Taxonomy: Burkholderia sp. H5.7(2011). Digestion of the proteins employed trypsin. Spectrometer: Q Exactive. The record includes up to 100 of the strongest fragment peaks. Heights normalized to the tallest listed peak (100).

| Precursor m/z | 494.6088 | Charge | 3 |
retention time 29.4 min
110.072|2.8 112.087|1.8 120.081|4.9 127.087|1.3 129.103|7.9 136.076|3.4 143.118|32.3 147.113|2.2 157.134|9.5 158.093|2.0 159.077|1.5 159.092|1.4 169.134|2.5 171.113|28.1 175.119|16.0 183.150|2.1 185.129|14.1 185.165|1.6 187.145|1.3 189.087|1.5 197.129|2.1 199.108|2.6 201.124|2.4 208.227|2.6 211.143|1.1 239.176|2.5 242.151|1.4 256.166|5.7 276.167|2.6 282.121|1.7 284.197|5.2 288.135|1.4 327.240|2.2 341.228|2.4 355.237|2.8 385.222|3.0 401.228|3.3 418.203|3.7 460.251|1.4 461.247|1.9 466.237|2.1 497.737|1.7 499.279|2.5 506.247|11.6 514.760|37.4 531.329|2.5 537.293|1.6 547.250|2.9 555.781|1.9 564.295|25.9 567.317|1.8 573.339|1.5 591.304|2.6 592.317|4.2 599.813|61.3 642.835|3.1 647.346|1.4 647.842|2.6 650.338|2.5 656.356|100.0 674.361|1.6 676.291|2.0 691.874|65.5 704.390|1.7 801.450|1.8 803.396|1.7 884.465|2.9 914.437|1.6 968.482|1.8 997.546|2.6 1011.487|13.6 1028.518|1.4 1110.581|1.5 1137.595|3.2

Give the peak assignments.
ion	m/z
immonium R-NH3	112.087
a2	143.118
AL-CO internal	157.134
y1-NH3	158.093
VP-CO internal	169.134
b2	171.113
y1	175.119
AL internal	185.129
VP internal	197.129
ALA internal	256.166
b3	284.197
a4	327.240
b4	355.237
VRE internal	385.222
y3	418.203
y7(2+)	466.237
y8-NH3(2+)	506.247
y8(2+)	514.760
y4	547.250
y9-NH3(2+)	555.781
y9(2+)	564.295
y10-NH3(2+)	591.304
y10(2+)	599.813
y11-H2O(2+)	647.346
y11-NH3(2+)	647.842
y11(2+)	656.356
y5	676.291
y12(2+)	691.874
y7-NH3	914.437
y8-NH3	1011.487
y8	1028.518

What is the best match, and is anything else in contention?
VALAVPVREENER
Conf.: 99%
Other possibilities: nothing close

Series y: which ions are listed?
y1, y3, y4, y5, y7, y8, y9, y10, y11 and y12.